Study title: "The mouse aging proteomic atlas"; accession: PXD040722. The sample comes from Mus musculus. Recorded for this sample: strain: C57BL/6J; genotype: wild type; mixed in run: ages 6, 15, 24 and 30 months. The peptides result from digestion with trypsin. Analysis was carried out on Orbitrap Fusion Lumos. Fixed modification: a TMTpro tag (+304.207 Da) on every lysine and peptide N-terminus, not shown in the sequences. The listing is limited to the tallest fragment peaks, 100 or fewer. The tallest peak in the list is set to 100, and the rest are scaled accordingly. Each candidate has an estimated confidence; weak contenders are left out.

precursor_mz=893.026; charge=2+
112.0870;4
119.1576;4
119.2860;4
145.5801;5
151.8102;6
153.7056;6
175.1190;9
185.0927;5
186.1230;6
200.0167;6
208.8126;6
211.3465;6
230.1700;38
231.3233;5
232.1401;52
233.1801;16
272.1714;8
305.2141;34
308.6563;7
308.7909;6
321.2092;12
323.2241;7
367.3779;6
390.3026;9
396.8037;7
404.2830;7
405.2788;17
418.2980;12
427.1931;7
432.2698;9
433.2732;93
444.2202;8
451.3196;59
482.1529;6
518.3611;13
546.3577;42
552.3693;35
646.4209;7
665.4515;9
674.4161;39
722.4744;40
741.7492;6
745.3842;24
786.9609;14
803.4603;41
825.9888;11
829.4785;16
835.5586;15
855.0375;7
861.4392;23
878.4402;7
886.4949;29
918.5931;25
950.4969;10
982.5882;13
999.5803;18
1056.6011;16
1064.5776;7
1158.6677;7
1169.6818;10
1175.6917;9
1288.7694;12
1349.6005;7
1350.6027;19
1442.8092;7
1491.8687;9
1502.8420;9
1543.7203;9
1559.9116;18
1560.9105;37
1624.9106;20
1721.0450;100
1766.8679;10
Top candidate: QIQEM[Oxidation]LGLTK
Probability: 99%
PTMs: oxidation on M5
Chemical formula: C66[13C]14H139N15[15N]4O23S
Explained intensity: 46%
Bond coverage: 9 of 9
Protein match: Protein transport protein Sec23B (Sec23b, Q9D662)
Location: 199-208
Protein's organism: Mus musculus
Residues whose order the peaks leave open: none
Labelled peaks: 451.3196 is y1 +K, 552.3693 is y2 +T, 665.4515 is y3 +L, 722.4744 is y4 +G, 835.5586 is y5 +L, 982.5882 is y6 +M[Oxidation], 433.2732 is b1 +Q, 546.3577 is b2 +I, 674.4161 is b3 +Q, 803.4603 is b4 +E, 950.4969 is b5 +M[Oxidation], 918.5931 is y6-CH4SO, 1175.6917 is y8-CH4SO, 886.4949 is b5-CH4SO, 999.5803 is b6-CH4SO, 1056.6011 is b7-CH4SO, 1169.6818 is b8-CH4SO, 405.2788 is a1, 518.3611 is a2, 646.4209 is a3, 305.2141 is whole tag